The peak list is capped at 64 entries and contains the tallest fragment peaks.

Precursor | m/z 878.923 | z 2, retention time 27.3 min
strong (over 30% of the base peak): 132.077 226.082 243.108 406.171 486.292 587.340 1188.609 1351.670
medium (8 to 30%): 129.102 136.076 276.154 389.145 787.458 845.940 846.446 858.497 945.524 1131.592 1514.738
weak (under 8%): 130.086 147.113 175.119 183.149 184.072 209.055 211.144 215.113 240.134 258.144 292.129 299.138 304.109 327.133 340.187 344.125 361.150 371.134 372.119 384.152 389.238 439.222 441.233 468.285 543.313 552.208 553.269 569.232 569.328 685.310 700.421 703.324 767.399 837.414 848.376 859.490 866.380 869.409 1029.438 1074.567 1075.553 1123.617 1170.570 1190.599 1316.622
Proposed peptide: NQYYGGESASITPLEK
P(correct): 99%
Modifications: none; Molecular formula: C77H117N19O28; Calculated monoisotopic mass: 1755.8315 Da; Matched intensity: 81%; Cleavages seen: 14 of 15; Measured neutral mass: 1755.831 Da; Residues the ladder does not order: N1-Q2
Labelled peaks: 129.10 is y_1-H2O, 130.09 is y_1-NH3, 136.08 is immonium Y, 147.11 is y_1, 183.15 is internal-PL-CO, 211.14 is internal-PL, 215.11 is a_2, 226.08 is b_2-NH3, 243.11 is b_2, 258.14 is y_2-H2O, 276.15 is y_2, 292.13 is internal-QY, 299.14 is internal-YY-CO, 327.13 is internal-YY, 340.19 is internal-PLE, 389.15 is b_3-NH3, 389.24 is y_3, 406.17 is b_3, 441.23 is internal-TPLE, 468.29 is y_4-H2O, 486.29 is y_4, 552.21 is b_4-NH3, 569.23 is b_4, 569.33 is y_5-H2O, 587.34 is y_5, 700.42 is y_6, 787.46 is y_7, 858.50 is y_8, 945.52 is y_9, 1074.57 is y_10, 1131.59 is y_11, 1188.61 is y_12, 1351.67 is y_13, 1514.74 is y_14

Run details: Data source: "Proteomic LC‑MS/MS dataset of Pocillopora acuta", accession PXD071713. Taxonomy: Pocillopora acuta. Conditions of this sample: material: whole larvae (pool of 10); time: stage 4 settler. The proteins underwent trypsin digestion. Fragmentation: HCD; instrument: Q Exactive HF.